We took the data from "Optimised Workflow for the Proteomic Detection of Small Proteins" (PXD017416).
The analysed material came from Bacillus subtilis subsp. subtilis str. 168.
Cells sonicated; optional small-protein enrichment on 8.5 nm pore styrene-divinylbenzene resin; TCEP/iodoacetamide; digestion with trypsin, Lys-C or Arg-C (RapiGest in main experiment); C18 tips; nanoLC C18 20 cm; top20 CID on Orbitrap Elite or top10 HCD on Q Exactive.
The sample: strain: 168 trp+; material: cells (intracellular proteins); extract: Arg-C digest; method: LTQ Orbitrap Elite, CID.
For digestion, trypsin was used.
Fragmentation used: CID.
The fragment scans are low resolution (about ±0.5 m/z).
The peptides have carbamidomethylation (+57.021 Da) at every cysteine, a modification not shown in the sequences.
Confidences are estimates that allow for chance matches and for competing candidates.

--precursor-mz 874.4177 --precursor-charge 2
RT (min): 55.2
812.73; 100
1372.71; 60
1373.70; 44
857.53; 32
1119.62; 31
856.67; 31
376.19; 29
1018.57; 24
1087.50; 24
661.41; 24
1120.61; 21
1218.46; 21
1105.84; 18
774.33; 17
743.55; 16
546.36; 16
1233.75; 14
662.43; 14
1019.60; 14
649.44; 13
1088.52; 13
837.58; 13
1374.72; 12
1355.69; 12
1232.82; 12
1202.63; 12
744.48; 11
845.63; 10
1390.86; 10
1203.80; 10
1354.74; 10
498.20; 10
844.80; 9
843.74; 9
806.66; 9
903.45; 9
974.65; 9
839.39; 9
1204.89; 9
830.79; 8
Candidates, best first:
1. DEISALTDEIDGISNR	99%
Calculated monoisotopic mass: 1746.8272 Da
Intensity explained: 51%
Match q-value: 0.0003
Protein match: Flagellin (hag, P02968)
Position in protein: 114-129
Termini: one end was not made by the enzyme
Peaks accounted for: 1372.71 b13, 1373.70 b13 13C, 1119.62 y10, 376.19 y3, 1018.57 y9, 1087.50 b10, 661.41 y6, 1120.61 y10 13C, 774.33 y7, 743.55 y14-18(2+), 546.36 y5, 1019.60 y9 13C, 1088.52 b10 13C, 1202.63 b11, 1390.86 y13, 1203.80 b11 13C, 1354.74 b13-18, 498.20 b5-18, 903.45 y8